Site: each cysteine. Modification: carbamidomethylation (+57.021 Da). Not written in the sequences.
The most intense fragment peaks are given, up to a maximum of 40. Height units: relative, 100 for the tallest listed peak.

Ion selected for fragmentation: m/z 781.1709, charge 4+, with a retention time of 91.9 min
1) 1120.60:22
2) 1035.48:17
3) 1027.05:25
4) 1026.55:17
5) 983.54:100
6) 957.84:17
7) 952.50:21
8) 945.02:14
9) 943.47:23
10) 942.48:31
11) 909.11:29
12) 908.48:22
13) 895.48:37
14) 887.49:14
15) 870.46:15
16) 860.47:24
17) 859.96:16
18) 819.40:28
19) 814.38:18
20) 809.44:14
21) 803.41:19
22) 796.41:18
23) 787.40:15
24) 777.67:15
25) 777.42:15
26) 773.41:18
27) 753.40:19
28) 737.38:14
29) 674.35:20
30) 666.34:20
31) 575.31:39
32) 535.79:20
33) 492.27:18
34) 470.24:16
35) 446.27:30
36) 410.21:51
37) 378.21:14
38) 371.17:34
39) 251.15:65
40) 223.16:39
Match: HLTGEFEKKYVATLGVEVHPLVFHTNR, 0.99
PTMs: none; Mass error: +1.2 ppm; Backbone bonds with an ion: 13 of 26; Protein: GTP-binding nuclear protein Ran (Ran, P62827); Protein's organism: Mus musculus; Neutral mass: 3120.654 Da
Peak labels: {"a2": 223.16, "b2": 251.15, "y6-H2O++": 378.21, "y8++": 492.27, "b9++": 535.79, "y11-NH3++": 666.34, "y5": 674.35, "y6": 773.41, "b14++": 809.44, "b7": 814.38, "y15++": 859.96, "y15++ 13C": 860.47, "b16++": 887.49, "y16++": 895.48, "b8": 942.48, "y17++": 945.02, "y25+++": 957.84, "y8": 983.54, "y18++": 1026.55, "y18++ 13C": 1027.05, "y9": 1120.60}

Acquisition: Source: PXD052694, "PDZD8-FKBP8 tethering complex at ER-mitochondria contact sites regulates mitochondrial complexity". The biological material was derived from Mus musculus. Sample details: strain: Neuro2a; material: cells; genotype: Pdzd8-V5-TurboID knock-in; treatment: biotin; dose: 50 µM; time: 30 min; medium: DMEM complete; extract: streptavidin-enriched biotinylated peptides. The proteins had been digested by trypsin. What were the spectra measured on? Q Exactive.